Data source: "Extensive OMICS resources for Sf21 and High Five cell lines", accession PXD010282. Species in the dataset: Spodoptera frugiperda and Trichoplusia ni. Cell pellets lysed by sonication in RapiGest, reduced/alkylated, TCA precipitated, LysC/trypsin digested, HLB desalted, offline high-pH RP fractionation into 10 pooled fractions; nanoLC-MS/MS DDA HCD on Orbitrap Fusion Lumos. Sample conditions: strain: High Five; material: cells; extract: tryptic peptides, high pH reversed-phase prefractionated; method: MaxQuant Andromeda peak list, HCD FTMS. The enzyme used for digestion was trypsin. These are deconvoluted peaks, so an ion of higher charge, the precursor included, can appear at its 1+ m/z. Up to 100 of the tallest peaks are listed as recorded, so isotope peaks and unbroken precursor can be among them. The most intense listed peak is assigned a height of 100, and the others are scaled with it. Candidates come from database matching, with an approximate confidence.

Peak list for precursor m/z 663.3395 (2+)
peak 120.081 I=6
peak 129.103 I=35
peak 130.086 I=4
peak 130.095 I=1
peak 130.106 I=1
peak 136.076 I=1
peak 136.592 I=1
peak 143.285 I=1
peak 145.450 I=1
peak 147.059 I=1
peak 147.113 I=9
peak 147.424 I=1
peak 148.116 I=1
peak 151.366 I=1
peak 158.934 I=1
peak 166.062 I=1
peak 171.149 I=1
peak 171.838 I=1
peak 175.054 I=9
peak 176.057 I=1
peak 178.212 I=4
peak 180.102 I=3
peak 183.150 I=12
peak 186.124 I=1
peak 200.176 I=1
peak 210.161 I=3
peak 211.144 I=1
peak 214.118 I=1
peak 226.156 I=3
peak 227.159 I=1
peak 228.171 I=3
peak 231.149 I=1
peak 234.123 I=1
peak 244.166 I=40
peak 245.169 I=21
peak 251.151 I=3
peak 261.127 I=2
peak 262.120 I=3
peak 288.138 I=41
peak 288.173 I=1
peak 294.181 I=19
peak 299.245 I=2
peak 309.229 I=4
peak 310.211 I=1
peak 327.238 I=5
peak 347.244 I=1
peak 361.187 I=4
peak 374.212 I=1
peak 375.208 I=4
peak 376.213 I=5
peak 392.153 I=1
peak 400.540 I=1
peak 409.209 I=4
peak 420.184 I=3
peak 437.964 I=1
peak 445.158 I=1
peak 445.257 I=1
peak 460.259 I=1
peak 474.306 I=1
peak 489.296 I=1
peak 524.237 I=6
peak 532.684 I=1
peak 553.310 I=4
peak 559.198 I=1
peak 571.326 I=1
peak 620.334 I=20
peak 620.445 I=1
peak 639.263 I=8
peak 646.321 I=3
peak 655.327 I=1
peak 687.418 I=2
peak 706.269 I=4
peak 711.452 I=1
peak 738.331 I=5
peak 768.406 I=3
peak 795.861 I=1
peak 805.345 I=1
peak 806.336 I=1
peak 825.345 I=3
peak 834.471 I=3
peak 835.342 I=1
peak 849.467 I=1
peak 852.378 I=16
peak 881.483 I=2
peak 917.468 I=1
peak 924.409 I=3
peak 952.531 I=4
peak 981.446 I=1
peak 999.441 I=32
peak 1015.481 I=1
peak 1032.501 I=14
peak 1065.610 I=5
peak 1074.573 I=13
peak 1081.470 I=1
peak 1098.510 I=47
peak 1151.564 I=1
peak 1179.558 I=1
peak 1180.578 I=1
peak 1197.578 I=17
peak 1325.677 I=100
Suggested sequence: KVVFNVDDDFK (prob. 0.99)
Modified residues: none | Molecular formula: C61H92N14O19 | Calculated mass: 1324.6663 Da | Error: -1.4 ppm | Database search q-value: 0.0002
Interpreted peaks: [(1325.677, "precursor+"), (1098.510, "y9+"), (129.103, "y1-H2O+"), (999.441, "y8+"), (294.181, "y2+"), (1197.578, "y10+"), (852.378, "y7+"), (1032.501, "b9+"), (147.113, "y1+"), (639.263, "y5+"), (120.081, "immonium F"), (524.237, "y4+"), (327.238, "b3+"), (738.331, "y6+"), (361.187, "int VFN"), (130.086, "y1-NH3+"), (409.209, "y3+"), (309.229, "b3-H2O+"), (228.171, "b2+"), (210.161, "b2-H2O+"), (299.245, "a3+"), (687.418, "b6+"), (571.326, "b5-NH3+"), (460.259, "int VVFN"), (835.342, "y7-NH3+"), (474.306, "b4+"), (200.176, "a2+"), (211.144, "b2-NH3+"), (917.468, "b8+"), (130.106, "y1-H2O+ isotope"), (1179.558, "b10+"), (445.158, "int VDDD"), (1015.481, "b9-NH3+"), (310.211, "b3-NH3+"), (148.116, "y1+ isotope")]